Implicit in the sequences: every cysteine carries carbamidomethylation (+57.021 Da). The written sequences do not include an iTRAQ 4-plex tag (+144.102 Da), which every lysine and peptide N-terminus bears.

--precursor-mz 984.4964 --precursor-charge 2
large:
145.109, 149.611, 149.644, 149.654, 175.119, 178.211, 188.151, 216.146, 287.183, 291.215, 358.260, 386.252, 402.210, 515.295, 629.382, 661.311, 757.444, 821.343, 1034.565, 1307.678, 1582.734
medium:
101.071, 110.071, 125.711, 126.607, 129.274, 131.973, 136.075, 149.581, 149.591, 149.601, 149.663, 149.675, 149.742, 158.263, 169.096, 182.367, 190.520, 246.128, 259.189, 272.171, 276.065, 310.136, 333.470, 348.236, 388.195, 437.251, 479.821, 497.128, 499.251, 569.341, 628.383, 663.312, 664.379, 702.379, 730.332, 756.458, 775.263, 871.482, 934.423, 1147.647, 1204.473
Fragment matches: 175.119 = y1 +R | 437.251 = y3 +YV | 664.379 = y5 +QV | 1034.565 = y8 +LQE | 1147.647 = y9 +I | 1307.678 = y10 +C | 1582.734 = y12 +CD | 216.146 = b1 +A | 287.183 = b2 +A | 386.252 = b3 +V | 661.311 = b5 +CD | 821.343 = b6 +C | 934.423 = b7 +I | 188.151 = a1 | 259.189 = a2 | 358.260 = a3 | 499.251 = internal LQEQ | 101.071 = immonium Q | 136.075 = immonium Y | 145.109 = intact tag
First choice: AAVCDCILQEQVYVR
How sure: very strong, 99%
Formula: C81[13C]3H138N23[15N]O26S2
Theoretical neutral mass: 1966.9727 Da
Source protein: Large ribosomal subunit protein mL65 (Mrps30, Q9D0G0)
Residues: 138-152
Organism: Mus musculus
Stretches of unproven order: C4-D5, L8-E10, Q11-V12, Y13-V14

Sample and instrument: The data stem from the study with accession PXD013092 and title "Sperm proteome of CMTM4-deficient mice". In terms of species, the sample is from Mus musculus. Sample conditions: material: sperm; itraq mix: Cmtm4 knockout and wild type. Proteins were cut into peptides with trypsin. Recorded on Q Exactive.